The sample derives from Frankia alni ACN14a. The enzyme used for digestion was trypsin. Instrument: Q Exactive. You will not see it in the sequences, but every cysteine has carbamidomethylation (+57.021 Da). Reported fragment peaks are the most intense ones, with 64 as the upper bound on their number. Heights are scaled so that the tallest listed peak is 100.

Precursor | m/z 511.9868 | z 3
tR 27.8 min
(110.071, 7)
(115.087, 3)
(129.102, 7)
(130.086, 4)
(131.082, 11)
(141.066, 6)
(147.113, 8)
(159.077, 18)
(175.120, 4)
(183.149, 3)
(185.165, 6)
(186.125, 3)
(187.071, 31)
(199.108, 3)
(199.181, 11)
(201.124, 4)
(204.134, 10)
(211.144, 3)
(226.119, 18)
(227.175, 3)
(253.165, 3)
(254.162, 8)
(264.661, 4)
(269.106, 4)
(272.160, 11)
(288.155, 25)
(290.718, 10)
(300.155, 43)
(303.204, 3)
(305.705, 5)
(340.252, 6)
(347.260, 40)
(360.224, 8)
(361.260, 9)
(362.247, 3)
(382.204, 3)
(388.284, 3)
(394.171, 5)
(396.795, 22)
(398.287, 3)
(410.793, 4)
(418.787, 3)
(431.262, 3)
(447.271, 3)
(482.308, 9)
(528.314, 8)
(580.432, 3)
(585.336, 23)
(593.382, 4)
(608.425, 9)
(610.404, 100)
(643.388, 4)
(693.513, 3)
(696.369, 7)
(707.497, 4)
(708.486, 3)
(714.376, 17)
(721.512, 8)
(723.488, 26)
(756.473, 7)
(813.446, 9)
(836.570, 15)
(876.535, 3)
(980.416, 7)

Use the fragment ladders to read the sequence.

The precursor sits at m/z 511.9868 with charge 3+, so the neutral mass is 1532.939 Da.

y-ion series, C-terminus onward, starting at 19.018 (water plus a proton):
y1 147.113: +128.095 = K
y2 204.134: +57.021 = G
y3 303.204: +99.070 = V
y4 360.224: +57.020 = G
y5 431.262: +71.038 = A
y6 528.314: +97.052 = P
y7 585.336: +57.022 = G
y8 714.376: +129.040 = E
y9 813.446: +99.070 = V
Gap from the last y ion to MH+: 720.50 = a gap, not read here

The b ions, taken from the N-terminus, build up from a proton (1.007):
b? 398.287: +397.280 = a gap, not read here
b? 608.425: +210.138 = possibly L/I + P
b? 721.512: +113.087 = L/I

That gives [gap 397.280][gap 210.138]LVEGPAGVGK; these steps do not settle the rest. Read L as L or I.

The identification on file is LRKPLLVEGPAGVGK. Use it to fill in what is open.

397.280 Da is LRK, whose residues add up to 397.280.
210.138 Da is PL, whose residues add up to 210.137.
Peptide mass: 1532.940 Da (calculated).

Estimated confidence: near certain, 99%
Peak labels: 585.336 y7, 226.119 internal GPA, 714.376 y8, 204.134 y2, 608.425 b5, 361.260 b6 2+, 813.446 y9, 528.314 y6, 360.224 y4, 721.512 b6, 147.113 y1, 129.102 y1-H2O, 696.369 y8-H2O, 130.086 y1-NH3, 264.661 y6 2+, 410.793 b7 2+, 303.204 y3, 580.432 a5, 186.125 y2-H2O, 693.513 a6, 253.165 b2-NH3, 431.262 y5, 398.287 b3
Probable second peptide in the scan: GEIIPRPIK [z=2] - 187.071 b2, 300.155 b3, 610.404 y5, 723.488 y6, 836.570 y7, 876.535 b8